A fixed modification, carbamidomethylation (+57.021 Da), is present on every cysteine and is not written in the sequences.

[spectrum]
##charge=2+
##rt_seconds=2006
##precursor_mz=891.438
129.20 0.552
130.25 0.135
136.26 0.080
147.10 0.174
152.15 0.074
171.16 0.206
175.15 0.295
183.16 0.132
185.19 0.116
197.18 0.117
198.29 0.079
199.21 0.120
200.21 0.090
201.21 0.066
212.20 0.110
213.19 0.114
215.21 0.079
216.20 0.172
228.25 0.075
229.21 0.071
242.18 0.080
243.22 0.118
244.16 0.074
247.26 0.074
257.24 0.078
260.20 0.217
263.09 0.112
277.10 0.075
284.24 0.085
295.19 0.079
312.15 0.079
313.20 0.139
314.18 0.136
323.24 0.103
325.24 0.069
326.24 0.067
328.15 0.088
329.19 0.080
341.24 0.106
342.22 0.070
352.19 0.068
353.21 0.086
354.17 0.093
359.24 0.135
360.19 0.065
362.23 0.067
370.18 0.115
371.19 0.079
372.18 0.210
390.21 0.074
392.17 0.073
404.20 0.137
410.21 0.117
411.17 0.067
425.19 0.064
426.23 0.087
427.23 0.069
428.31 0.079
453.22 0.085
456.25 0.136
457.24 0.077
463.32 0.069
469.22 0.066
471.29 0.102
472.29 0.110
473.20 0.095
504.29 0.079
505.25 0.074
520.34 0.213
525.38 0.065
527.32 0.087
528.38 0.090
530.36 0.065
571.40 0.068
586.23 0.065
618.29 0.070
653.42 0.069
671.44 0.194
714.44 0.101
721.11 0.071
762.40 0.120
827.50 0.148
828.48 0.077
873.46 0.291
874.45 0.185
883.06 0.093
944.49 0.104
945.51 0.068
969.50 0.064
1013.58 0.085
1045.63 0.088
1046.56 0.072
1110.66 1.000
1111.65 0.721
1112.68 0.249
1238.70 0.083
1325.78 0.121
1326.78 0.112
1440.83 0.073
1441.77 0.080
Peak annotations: 147.10: y1 +K | 260.20: y2 +I | 359.24: y3 +V | 472.29: y4 +L | 571.40: y5 +V | 944.49: y9 | 1045.63: y10 +T | 199.21: b2 +VV | 314.18: b3 +D | 129.20: y1-H2O | 242.18: y2-H2O | 243.22: y2-NH3 | 341.24: y3-H2O | 171.16: a2 | 945.51: y9 M+1 | 1046.56: y10 M+1
Putative peptide: VVDM[+15.9949]M[+15.9949]ETGSNDVLVIK 90%
PTMs: oxidation on M4 and oxidation on M5
Calculated mass: 1780.8587 Da
Matched intensity: 19%
Protein match: Ribosome maturation factor RimM (rimM, P0A7X8)
Protein positions: 127-142
Protein's organism: Escherichia coli
Neutral mass: 1780.861 Da

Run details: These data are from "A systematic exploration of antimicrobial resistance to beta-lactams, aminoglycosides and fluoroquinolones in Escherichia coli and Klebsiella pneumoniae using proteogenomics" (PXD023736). Origin (species): Escherichia coli. Sample details: material: cell pellet; medium: Mueller-Hinton II broth; time: overnight culture. Digest: trypsin. Spectra were acquired by HCD fragmentation; the instrument was Orbitrap Fusion Lumos. Fragment tolerance: 0.5 m/z.